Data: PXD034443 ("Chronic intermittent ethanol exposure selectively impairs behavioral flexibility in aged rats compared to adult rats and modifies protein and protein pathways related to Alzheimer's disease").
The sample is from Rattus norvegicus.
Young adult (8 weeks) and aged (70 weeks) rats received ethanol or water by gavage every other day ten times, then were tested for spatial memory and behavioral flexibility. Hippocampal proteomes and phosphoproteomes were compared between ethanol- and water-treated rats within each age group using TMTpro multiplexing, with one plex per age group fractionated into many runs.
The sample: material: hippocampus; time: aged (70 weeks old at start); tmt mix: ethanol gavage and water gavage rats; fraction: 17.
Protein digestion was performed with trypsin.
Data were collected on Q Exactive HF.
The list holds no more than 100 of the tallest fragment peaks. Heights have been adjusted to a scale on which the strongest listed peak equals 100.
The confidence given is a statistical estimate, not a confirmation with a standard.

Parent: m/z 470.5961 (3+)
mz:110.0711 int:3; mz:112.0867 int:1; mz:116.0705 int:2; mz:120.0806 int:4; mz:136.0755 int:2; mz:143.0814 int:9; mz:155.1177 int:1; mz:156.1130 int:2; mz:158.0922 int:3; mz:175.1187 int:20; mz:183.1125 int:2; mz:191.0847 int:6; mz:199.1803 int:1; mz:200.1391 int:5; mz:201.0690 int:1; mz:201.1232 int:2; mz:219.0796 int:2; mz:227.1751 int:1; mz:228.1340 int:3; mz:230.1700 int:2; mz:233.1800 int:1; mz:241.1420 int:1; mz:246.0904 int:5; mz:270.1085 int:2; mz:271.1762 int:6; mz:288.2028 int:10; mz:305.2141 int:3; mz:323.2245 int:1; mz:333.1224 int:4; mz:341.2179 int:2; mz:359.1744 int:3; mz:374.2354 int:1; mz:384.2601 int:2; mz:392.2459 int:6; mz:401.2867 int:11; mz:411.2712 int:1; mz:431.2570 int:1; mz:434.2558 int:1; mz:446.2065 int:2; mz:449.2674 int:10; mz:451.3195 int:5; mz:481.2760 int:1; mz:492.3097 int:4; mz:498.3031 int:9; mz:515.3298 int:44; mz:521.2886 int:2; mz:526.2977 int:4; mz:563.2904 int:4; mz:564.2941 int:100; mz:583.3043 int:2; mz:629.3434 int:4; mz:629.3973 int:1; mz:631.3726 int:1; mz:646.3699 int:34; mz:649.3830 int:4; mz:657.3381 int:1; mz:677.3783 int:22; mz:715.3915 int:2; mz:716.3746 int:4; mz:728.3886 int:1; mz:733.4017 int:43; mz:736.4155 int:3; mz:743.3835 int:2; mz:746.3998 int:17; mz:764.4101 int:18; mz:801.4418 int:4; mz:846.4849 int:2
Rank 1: [TMTpro]-SGDLSMNLLR (almost certain, 99%)
Mods: a TMTpro tag on the N-terminus
Error: -0.3 ppm
Matched intensity: 86%
Bonds covered: 9 of 9
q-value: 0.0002
Source protein: SLIT-ROBO Rho GTPase activating protein 3 (Srgap3, A0A8I6GHT9)
Taxon: Rattus norvegicus
Observed mass: 1408.766 Da
Matched peaks:
112.0867	immonium R-NH3
158.0922	y1-NH3
175.1187	y1
183.1125	LS-H2O internal
191.0847	SM-CO internal
199.1803	LL-CO internal
200.1391	NL-CO internal
201.0690	SM-H2O internal
201.1232	LS internal
219.0796	SM internal
227.1751	LL internal
228.1340	NL internal
246.0904	MN internal
271.1762	y2-NH3
288.2028	y2
305.2141	tag ion
333.1224	SMN internal
341.2179	NLL internal
359.1744	MNL internal
384.2601	y3-NH3
392.2459	b1
401.2867	y3
431.2570	b2-H2O
446.2065	LSMN internal
449.2674	b2
498.3031	y4-NH3
515.3298	y4
564.2941	b3
629.3434	y5-NH3
646.3699	y5
649.3830	a4
677.3783	b4
715.3915	y6-H2O
716.3746	y6-NH3
733.4017	y6
736.4155	a5
746.3998	b5-H2O
764.4101	b5
846.4849	y7